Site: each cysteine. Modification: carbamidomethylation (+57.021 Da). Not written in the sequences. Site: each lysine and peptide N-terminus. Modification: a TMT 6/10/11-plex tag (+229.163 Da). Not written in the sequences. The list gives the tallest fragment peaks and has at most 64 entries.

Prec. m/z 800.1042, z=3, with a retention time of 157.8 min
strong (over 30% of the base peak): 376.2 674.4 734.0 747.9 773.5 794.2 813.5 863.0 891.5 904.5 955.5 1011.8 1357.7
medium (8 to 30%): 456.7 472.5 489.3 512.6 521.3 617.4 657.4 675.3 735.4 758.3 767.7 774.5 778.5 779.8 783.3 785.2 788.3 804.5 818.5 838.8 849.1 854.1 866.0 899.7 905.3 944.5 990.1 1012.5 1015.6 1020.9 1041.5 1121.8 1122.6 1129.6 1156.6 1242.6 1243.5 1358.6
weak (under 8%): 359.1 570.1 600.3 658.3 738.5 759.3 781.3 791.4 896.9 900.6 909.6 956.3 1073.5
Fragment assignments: 376.2 [y1+ +K], 489.3 [y2+ +L], 617.4 [y3+ +Q], 674.4 [y4+ +G], 773.5 [y5+ +V], 904.5 [y6+ +M], 1041.5 [y7+ +H], 521.3 [y7++], 1156.6 [y8+ +D], 1020.9 [y16++], 657.4 [b4+], 758.3 [b5+ +T], 944.5 [b6+ +W], 1015.6 [b7+ +A], 1129.6 [b8+ +N], 1242.6 [b9+ +L], 1357.7 [b10+ +D], 747.9 [b11++ +H], 813.5 [b12++ +M], 863.0 [b13++ +V], 891.5 [b14++ +G], 955.5 [b15++ +Q], 1011.8 [b16++ +L], 600.3 [y3-NH3+], 804.5 [b12-H2O++], 854.1 [b13-H2O++], 794.2 [parent-H2O+++], 658.3 [b4+ M+1], 675.3 [y4+ M+1], 759.3 [b5+ M+1], 774.5 [y5+ M+1], 905.3 [y6+ M+1], 1243.5 [b9+ M+1], 1358.6 [b10+ M+1]
Best hit: ELGQTWANLDHMVGQLK
ID confidence: confident
Modifications: only the fixed ones
Formula: C101[13C]8H174N26[15N]2O30S
Monoisotopic mass: 2397.2880 Da
Share of listed intensity explained: 75%
Bonds covered: 14 of 16
From protein: Nesprin-1 (SYNE1, Q8NF91)
Residues: 7106-7122
Measured neutral mass: 2397.291 Da

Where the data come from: The sample material stems from Homo sapiens. Enzyme: trypsin. The spectra come from Orbitrap Fusion, and fragmentation was by CID. Fragment masses are of low resolution, good to about 0.5 m/z.